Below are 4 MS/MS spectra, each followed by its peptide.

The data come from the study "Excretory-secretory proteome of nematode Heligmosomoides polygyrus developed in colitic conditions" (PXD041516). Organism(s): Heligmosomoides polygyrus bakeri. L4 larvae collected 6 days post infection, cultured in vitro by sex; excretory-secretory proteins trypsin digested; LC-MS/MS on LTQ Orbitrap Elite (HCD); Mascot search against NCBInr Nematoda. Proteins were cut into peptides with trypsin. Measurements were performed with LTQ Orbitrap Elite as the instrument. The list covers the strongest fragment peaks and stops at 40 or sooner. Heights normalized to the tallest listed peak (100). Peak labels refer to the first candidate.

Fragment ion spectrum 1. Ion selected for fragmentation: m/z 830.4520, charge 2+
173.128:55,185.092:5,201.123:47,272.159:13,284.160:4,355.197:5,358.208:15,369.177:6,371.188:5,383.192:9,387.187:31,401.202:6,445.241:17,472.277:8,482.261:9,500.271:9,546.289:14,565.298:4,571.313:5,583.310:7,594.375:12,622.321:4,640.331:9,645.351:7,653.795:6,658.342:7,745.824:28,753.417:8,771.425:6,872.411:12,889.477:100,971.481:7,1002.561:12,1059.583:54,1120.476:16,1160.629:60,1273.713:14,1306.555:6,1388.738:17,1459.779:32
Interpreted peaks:
358.208  y(3)+ +PNK
445.241  y(4)+ +S
546.289  y(5)+ +T
645.351  y(6)+ +V
889.477  y(8)+ +PF
1002.561  y(9)+ +L
1059.583  y(10)+ +G
1160.629  y(11)+ +T
1273.713  y(12)+ +L
1388.738  y(13)+ +D
1459.779  y(14)+ +A
201.123  b(2)+ +TV
272.159  b(3)+ +A
387.187  b(4)+ +D
500.271  b(5)+ +L
658.342  b(7)+ +TG
771.425  b(8)+ +L
369.177  b(4)-H2O+
482.261  b(5)-H2O+
583.310  b(6)-H2O+
640.331  b(7)-H2O+
753.417  b(8)-H2O+
173.128  a(2)+
472.277  a(5)+
185.092  internal SP
401.202  internal ADLT
Putative peptide: TVADLTGLPFVTSPNK (near certain)
Share of listed intensity explained: 82%
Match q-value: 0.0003

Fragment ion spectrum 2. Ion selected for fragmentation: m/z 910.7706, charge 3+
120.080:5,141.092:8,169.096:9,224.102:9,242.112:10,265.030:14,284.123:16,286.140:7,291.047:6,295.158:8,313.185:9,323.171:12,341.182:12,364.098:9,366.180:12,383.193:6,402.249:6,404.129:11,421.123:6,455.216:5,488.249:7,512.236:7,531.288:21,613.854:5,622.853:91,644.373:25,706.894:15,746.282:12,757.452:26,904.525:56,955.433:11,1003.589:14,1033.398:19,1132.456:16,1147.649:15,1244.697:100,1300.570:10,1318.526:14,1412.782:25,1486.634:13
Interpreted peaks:
402.249  y(3)+ +NLR
531.288  y(4)+ +E
644.373  y(5)+ +L
757.452  y(6)+ +L
904.525  y(7)+ +F
1003.589  y(8)+ +V
1147.649  y(10)+ +GS
1244.697  y(11)+ +P
622.853  y(11)++
1412.782  y(13)+ +PA
706.894  y(13)++
265.030  b(2)+ +DC[Methylthio]
364.098  b(3)+ +V
421.123  b(4)+ +G
746.282  b(7)+ +PEV
1033.398  b(10)+ +ESA
1132.456  b(11)+ +V
1318.526  b(13)+ +AD
1486.634  b(15)+ +PA
613.854  y(11)-H2O++
169.096  internal PA
224.102  internal PGS-H2O
242.112  internal PGS
284.123  internal GPE
286.140  internal VAD
323.171  internal PAPG
341.182  internal PGSV
383.193  internal VGPE
455.216  internal PEVE
488.249  internal PGSVF
120.080  Imm-F
Putative peptide: DC[Methylthio]VGPEVESAVADPAPGSVFLLENLR (very likely)
Share of listed intensity explained: 88%
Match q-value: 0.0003

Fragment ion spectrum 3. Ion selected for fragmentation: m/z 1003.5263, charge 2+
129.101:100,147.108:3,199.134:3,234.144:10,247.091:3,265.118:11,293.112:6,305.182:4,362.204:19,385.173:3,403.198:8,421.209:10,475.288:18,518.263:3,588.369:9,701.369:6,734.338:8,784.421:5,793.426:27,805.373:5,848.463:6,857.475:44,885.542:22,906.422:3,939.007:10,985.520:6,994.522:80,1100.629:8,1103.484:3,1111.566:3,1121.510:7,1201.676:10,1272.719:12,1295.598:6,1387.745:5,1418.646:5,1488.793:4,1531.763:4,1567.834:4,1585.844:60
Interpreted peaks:
234.144  y(2)+ +SK
305.182  y(3)+ +A
362.204  y(4)+ +G
475.288  y(5)+ +L
588.369  y(6)+ +I
885.542  y(9)+ +PSL
1100.629  y(11)+ +TN
1201.676  y(12)+ +T
1272.719  y(13)+ +A
1387.745  y(14)+ +D
1488.793  y(15)+ +T
1585.844  y(16)+ +P
793.426  y(16)++
857.475  y(17)++ +K
939.007  y(18)++ +Y
293.112  b(2)+ +EY
421.209  b(3)+ +K
518.263  b(4)+ +P
734.338  b(6)+ +TD
805.373  b(7)+ +A
906.422  b(8)+ +T
1121.510  b(10)+ +TN
1531.763  b(14)+
129.101  y(1)-H2O+
1567.834  y(16)-H2O+
784.421  y(16)-H2O++
848.463  y(17)-H2O++
403.198  b(3)-H2O+
265.118  a(2)+
994.522  precursor-H2O++
385.173  internal PTDA
Putative peptide: EYKPTDATTNPSLILGASK (near certain)
Share of listed intensity explained: 93%
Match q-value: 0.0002

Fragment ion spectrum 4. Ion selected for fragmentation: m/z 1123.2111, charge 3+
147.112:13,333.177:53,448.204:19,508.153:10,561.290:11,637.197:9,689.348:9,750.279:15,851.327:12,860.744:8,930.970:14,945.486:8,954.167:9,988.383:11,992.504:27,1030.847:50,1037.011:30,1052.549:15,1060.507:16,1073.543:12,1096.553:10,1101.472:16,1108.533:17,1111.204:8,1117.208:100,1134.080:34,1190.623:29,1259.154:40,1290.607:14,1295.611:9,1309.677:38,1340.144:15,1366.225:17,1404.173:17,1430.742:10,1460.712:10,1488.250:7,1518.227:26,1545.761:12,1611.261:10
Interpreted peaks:
147.112  y(1)+ +K
333.177  y(3)+ +GE
448.204  y(4)+ +D
561.290  y(5)+ +I
689.348  y(6)+ +Q
1295.611  y(11)+
945.486  y(16)++
1052.549  y(18)++ +TL
1134.080  y(19)++ +Y
1190.623  y(20)++ +L
1259.154  y(21)++ +H
1309.677  y(22)++ +T
1366.225  y(23)++ +L
1430.742  y(24)++ +E
1488.250  y(25)++ +D
992.504  y(25)+++
1545.761  y(26)++ +D
1030.847  y(26)+++
1073.543  y(27)+++ +K
508.153  b(4)+
637.197  b(5)+ +E
750.279  b(6)+ +L
851.327  b(7)+ +T
988.383  b(8)+ +H
1101.472  b(9)+ +L
930.970  b(15)++
1037.011  b(17)++ +PD
1290.607  b(21)++
1340.144  b(22)++ +V
1404.173  b(23)++ +Q
1460.712  b(24)++ +I
1518.227  b(25)++ +D
1611.261  b(27)++ +GE
1117.208  precursor-H2O+++
Putative peptide: C[Methylthio]KDDELTHLYTLILRPDNTYEVQIDGEK (near certain)
Share of listed intensity explained: 91%
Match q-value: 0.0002